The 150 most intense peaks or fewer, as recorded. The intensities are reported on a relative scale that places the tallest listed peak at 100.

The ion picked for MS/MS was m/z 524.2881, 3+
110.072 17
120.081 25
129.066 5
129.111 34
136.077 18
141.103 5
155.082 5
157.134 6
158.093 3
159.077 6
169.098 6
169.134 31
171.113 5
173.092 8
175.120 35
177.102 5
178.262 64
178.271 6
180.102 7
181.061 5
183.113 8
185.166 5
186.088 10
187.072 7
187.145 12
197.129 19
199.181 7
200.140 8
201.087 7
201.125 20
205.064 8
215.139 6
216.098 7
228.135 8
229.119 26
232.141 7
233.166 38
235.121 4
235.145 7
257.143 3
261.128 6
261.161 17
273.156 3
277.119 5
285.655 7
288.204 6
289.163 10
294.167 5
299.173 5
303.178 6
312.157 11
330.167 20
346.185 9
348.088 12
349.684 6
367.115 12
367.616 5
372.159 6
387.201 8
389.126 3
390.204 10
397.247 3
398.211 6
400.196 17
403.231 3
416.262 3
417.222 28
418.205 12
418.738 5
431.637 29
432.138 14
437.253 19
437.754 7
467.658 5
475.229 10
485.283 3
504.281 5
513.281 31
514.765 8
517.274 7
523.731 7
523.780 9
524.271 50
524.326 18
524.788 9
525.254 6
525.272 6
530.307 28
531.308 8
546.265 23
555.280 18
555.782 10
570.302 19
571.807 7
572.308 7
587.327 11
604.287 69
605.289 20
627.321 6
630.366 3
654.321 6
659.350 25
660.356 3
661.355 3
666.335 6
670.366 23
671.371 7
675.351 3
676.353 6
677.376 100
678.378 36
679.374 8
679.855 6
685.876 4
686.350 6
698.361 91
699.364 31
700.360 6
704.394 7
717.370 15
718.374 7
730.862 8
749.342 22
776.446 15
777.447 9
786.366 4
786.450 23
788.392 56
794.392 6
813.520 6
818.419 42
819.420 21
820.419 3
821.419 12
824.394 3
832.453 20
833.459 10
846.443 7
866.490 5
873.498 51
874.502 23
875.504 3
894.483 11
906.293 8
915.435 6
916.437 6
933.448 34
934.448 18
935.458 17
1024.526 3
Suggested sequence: RDGALGQPVFINAGR
Est. probability: 99%
Mods: none | Calculated mass: 1569.8376 Da | Error: +3.1 ppm | Protein's organism: Rhizobium etli
Assigned peaks: 120.081: Imm-F | 158.093: y1-NH3 | 175.120: y1 | 232.141: y2 | 257.143: b5²⁺ | 285.655: b6²⁺ | 299.173: int LGQ | 303.178: y3 | 349.684: b7²⁺ | 398.211: b8²⁺ | 400.196: b4 | 417.222: y4 | 437.253: y8²⁺ | 437.754: y8²⁺ M+1 | 485.283: a5 | 513.281: b5 | 530.307: y5 | 531.308: y5 M+1 | 570.302: b6 | 661.355: b13-H2O²⁺ | 670.366: b13²⁺ | 677.376: y6 | 678.378: y6 M+1 | 698.361: b7 | 699.364: b7 M+1 | 700.360: b7 M+2 | 776.446: y7 | 777.447: y7 M+1 | 866.490: a9 | 873.498: y8 | 874.502: y8 M+1 | 875.504: y8 M+2 | 894.483: b9 | 1024.526: b10-NH3

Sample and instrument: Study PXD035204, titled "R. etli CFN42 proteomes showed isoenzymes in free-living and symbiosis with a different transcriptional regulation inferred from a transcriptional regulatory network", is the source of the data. The sample under study is from Rhizobium etli CFN 42. Sample conditions: strain: CFN42; material: bacteroids from root nodules; setting: symbiosis with Phaseolus vulgaris; time: 18 days post-inoculation. Proteins were subjected to digestion with trypsin. The spectra come from LTQ, and fragmentation was by HCD.